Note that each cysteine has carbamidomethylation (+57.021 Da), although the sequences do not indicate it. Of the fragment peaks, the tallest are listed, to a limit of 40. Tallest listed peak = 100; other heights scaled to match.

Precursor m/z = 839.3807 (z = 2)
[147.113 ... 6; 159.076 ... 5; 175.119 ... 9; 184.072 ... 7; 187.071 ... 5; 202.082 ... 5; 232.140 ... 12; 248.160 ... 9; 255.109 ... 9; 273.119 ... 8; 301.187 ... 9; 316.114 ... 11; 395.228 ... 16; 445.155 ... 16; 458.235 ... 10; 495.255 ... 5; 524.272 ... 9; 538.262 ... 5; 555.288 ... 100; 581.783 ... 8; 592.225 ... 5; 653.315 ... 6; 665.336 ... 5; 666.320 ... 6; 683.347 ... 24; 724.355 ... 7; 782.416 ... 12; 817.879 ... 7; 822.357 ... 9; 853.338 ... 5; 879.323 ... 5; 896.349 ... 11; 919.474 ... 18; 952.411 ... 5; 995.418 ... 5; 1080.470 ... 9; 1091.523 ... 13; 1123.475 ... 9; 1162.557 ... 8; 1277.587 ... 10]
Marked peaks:
m/z 555.288: y5
m/z 683.347: y6
m/z 919.474: y8
m/z 1091.523: y10
m/z 782.416: y7
m/z 232.140: y2
m/z 896.349: b9
m/z 458.235: y4
m/z 1277.587: y12
m/z 1123.475: b11
m/z 175.119: y1
m/z 255.109: b3-H2O
m/z 1162.557: y11
m/z 581.783: y11^2
m/z 273.119: b3
m/z 184.072: b2-H2O
m/z 666.320: y6-NH3
m/z 538.262: y5-NH3
m/z 879.323: b9-NH3
m/z 202.082: b2
m/z 187.071: internal-DA
m/z 995.418: b10
m/z 665.336: y6-H2O
m/z 159.076: internal-SA
Best candidate: (carb)-ASAQDAGDHVQPPEGR [0.99]
Modified residues: carbamylation on the N-terminus; Molecular formula: C67H104N24O27; Calculated monoisotopic mass: 1676.7503 Da; Mass error: -2.0 ppm; Bond coverage: 12 of 15; From protein: PIN2/TERF1-interacting telomerase inhibitor 1 (PINX1, Q96BK5); Protein positions: 272-287; Taxon: Homo sapiens; Observed mass: 1676.747 Da

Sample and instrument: Organism: Homo sapiens. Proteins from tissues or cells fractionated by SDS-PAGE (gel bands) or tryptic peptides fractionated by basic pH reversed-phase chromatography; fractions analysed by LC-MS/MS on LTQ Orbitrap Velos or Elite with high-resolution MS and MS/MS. Proteins were digested with trypsin. Dissociation method: HCD.